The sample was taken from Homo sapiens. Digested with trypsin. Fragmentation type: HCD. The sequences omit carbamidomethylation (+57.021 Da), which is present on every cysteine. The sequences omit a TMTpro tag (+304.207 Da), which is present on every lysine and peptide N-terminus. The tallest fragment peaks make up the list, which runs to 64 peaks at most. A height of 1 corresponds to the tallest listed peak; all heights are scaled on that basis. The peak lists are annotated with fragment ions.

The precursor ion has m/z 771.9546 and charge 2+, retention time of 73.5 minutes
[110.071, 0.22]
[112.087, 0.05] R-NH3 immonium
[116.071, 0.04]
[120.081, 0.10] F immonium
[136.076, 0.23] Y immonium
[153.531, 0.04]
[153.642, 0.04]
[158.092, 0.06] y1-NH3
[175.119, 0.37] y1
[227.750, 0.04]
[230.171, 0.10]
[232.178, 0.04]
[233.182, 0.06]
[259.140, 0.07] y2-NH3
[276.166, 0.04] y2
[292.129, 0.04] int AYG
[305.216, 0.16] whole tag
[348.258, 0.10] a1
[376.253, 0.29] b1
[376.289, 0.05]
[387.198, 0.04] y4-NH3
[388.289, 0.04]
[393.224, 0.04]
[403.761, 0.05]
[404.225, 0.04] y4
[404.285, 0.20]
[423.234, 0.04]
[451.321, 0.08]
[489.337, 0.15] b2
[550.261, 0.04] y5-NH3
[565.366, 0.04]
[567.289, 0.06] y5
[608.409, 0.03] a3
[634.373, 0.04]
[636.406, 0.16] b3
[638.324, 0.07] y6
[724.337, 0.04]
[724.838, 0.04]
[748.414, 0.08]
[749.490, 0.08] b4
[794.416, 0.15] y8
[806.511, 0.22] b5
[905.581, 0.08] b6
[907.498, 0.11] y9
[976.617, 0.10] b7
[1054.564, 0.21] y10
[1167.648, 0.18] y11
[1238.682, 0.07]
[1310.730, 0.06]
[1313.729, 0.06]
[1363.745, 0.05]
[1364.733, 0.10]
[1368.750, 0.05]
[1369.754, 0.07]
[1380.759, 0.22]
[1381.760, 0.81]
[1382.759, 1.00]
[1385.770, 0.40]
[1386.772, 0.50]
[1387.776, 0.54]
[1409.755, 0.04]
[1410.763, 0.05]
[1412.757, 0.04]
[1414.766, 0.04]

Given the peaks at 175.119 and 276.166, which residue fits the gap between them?
Here the gap is 101.047, a match for threonine (T) with its residue mass of 101.048.

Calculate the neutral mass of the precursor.
The m/z less the proton mass (1.00728), all multiplied by 2, is 1541.895 Da.

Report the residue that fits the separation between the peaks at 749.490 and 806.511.
Delta = 57.021; match: glycine (G) (residue mass 57.021).

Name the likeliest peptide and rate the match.
ALFLGVAYGATR (99%)

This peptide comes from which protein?
ATP synthase F(0) complex subunit e, mitochondrial (ATP5ME, P56385), residues 18 to 29.